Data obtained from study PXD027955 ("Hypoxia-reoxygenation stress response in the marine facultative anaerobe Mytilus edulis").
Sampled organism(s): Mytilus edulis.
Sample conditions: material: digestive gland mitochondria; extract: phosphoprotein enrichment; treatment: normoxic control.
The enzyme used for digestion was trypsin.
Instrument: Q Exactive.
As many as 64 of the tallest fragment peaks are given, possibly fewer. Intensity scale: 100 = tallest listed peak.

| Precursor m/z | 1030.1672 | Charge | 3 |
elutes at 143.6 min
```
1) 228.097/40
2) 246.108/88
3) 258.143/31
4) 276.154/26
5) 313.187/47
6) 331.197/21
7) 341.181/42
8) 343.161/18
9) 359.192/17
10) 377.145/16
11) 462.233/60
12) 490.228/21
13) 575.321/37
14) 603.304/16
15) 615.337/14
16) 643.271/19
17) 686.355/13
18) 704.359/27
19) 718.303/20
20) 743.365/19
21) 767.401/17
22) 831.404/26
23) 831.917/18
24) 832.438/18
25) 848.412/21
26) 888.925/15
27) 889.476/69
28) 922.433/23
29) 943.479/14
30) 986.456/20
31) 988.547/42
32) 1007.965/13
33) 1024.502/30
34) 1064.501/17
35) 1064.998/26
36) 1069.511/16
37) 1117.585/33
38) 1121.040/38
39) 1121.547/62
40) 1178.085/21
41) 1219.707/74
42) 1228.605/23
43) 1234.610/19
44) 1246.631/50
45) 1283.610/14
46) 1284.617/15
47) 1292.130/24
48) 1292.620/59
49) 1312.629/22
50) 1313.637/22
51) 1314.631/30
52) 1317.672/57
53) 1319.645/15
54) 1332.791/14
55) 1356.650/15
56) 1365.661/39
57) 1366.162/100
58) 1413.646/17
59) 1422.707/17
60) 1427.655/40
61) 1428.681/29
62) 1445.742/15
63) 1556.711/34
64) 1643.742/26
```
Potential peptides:
1. SGTIFDNILITDDESKAEEVGKELWEK with a sodium ion in place of a proton (+21.982 Da) (unlocalised) [90%]
Source protein: Calreticulin (MEDL_18512, A0A8S3R7D4); Residues: 323-349; Measured neutral mass: 3087.480 Da
Marked peaks: 1366.162 [y23++ M+1], 246.108 [b3+], 889.476 [y7+], 1121.547 [y19++ M+1], 462.233 [y3+], 1292.620 [y22++ M+1], 1317.672 [y11+], 1246.631 [y10+], 341.181 [b4-H2O+], 988.547 [y8+], 1427.655 [b13+], 228.097 [b3-H2O+], 1365.661 [y23++], 1121.040 [y19++], 575.321 [y4+], 1556.711 [b14+], 1117.585 [y9+], 258.143 [y2-H2O+], 1024.502 [precursor-NH3+++], 1314.631 [b12+ M+2], 704.359 [y5+], 276.154 [y2+], 1064.998 [y18++ M+1], 1643.742 [b15+], 1292.130 [y22++], 1228.605 [y10-H2O+], 1313.637 [b12+ M+1], 1312.629 [b12+], 848.412 [b8+], 331.197 [a4+], 490.228 [internal IFDN], 986.456 [b18++], 718.303 [b7-NH3+], 1234.610 [y21++], 343.161 [internal DNI], 359.192 [b4+], 1064.501 [y18++], 377.145 [internal FDN], 1356.650 [y23-H2O++], 1445.742 [y12+], 888.925 [y15++], 943.479 [b9-H2O+], 1283.610 [y22-NH3++], 686.355 [y5-H2O+], 1007.965 [y17++]